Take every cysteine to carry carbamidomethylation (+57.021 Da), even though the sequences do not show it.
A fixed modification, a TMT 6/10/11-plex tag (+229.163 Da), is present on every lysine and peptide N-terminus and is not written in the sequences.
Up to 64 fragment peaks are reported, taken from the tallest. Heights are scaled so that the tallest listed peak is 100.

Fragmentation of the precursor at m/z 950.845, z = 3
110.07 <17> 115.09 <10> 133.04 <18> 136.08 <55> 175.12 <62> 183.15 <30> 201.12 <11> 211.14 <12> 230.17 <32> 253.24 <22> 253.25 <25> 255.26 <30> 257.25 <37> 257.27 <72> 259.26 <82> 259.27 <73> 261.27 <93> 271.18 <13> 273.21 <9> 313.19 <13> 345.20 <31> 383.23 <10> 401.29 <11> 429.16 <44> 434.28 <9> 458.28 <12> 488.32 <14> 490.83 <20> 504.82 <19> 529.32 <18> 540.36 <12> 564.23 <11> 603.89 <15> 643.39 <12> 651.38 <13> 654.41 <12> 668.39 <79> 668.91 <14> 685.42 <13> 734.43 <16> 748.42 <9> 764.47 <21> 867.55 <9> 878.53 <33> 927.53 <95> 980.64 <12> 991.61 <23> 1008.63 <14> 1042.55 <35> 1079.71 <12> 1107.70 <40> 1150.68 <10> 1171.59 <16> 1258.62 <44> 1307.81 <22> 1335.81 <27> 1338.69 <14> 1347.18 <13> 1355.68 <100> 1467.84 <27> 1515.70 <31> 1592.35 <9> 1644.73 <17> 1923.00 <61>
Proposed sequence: DIARPIIVVECPSEDYLYSLLR (confidence 0.99)
PTMs: only the fixed ones
Molecular formula: C126[13C]4H209N30[15N]O38S
Calculated mass: 2849.5200 Da
From protein: Zinc phosphodiesterase ELAC protein 2 (MGAL_10B091740, A0A8B6BI53)
Precursor neutral mass: 2849.513 Da
Order not fixed by the main ion series: P5-I7
Assigned peaks:
immonium C(cam)	133.04
immonium Y	136.08
y1	175.12
internal-PI-CO	183.15
internal-SL	201.12
internal-PI	211.14
intact tag	230.17
y2-NH3	271.18
b1	345.20
b5-NH3++	383.23
y3	401.29
internal-PSED	429.16
b2	458.28
y4	488.32
b7++	504.82
b3	529.32
b9++	603.89
y5	651.38
b4-NH3	668.39
b4	685.42
b11++	748.42
y6	764.47
b6-NH3	878.53
y7	927.53
a7	980.64
b7-NH3	991.61
b7	1008.63
y8	1042.55
a8	1079.71
b8	1107.70
y9	1171.59
y10	1258.62
b10	1335.81
y11	1355.68
y12	1515.70
y13	1644.73

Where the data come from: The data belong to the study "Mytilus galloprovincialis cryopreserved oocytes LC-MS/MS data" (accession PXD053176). organism=Mytilus galloprovincialis. Experimental condition: material: oocytes; multiplexed conditions: seawater control, DMSO 1.5 M, ethylene glycol 1.5 M, each cryoprotectant with flash freezing or monitored slow freezing; fraction: 5. Proteins were proteolysed with trypsin. Spectrometer: LTQ Orbitrap Elite.